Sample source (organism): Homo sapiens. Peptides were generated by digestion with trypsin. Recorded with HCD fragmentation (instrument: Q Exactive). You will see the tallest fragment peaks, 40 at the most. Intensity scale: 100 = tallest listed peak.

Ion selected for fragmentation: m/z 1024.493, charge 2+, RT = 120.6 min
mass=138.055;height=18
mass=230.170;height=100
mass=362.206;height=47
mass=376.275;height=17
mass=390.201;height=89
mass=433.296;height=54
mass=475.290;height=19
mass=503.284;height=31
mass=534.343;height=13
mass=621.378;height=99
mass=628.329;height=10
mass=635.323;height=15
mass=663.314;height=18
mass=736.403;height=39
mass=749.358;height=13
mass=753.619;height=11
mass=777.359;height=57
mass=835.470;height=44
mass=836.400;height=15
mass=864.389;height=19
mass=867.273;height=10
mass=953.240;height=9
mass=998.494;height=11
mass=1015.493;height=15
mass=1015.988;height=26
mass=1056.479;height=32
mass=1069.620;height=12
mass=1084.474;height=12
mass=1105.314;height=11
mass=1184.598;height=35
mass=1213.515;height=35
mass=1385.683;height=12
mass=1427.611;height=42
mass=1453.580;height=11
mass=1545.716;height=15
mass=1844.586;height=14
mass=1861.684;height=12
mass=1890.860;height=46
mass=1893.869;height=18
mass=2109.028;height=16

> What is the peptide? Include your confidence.
[+229.1629]-C[+57.0215]IC[+57.0215]NSGYEVDSTGK[+229.1629]
Reliability: secure

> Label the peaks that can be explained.
y1 (376.275); y2 (433.296); y3 (534.343); y4 (621.378); y5 (736.403); y6 (835.470); y9 (1184.598); y11 (1385.683); y12 (1545.716); b1 (390.201); b2 (503.284); b3 (663.314); b4 (777.359); b5 (864.389); b7 (1084.474); b8 (1213.515); b10 (1427.611); a1 (362.206); a2 (475.290); a3 (635.323); a4 (749.358); a5 (836.400); a7 (1056.479); precursor-H2O²⁺ (1015.493); precursor-NH3²⁺ (1015.988); tag ion (230.170)

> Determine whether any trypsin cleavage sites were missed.
None.

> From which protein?
Fibrillin-1 (FBN1, P35555), residues 748 to 761.

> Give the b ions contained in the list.
b1, b2, b3, b4, b5, b7, b8 and b10.

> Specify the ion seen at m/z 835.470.
The m/z 835.470 peak is y6, meaning the last 6 residues (VDSTGK), charge 1+.